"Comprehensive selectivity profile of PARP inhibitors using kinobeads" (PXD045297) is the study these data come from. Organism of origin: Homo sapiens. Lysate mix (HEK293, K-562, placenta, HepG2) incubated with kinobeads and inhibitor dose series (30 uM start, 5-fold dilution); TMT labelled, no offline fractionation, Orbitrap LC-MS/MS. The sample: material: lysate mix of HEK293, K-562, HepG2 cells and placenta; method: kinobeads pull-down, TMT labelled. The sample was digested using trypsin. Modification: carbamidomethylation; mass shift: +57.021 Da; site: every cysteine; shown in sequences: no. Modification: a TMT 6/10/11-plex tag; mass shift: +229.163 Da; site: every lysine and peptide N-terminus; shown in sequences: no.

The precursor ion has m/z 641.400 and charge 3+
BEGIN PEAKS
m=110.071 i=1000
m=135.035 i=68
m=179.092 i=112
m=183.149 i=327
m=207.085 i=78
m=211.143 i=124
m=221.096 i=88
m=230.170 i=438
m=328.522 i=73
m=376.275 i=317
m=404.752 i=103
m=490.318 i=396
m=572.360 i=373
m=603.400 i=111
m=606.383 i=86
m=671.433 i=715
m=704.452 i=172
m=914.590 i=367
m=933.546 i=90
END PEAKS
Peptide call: LQTVHSIPLTINK
Estimated confidence: firm, 99%
Chemical formula: C82[13C]8H154N20[15N]2O23
Calculated mass: 1921.1766 Da
Protein: Breakpoint cluster region protein (BCR, P11274)
Interpreted peaks:
  376.275 y1
  490.318 y2
  603.400 y3
  704.452 y4
  914.590 y6
  572.360 b3
  671.433 b4
  404.752 b5++
  183.149 internal-IP-CO
  211.143 internal-IP
  110.071 imm(H)
  230.170 cleaved tag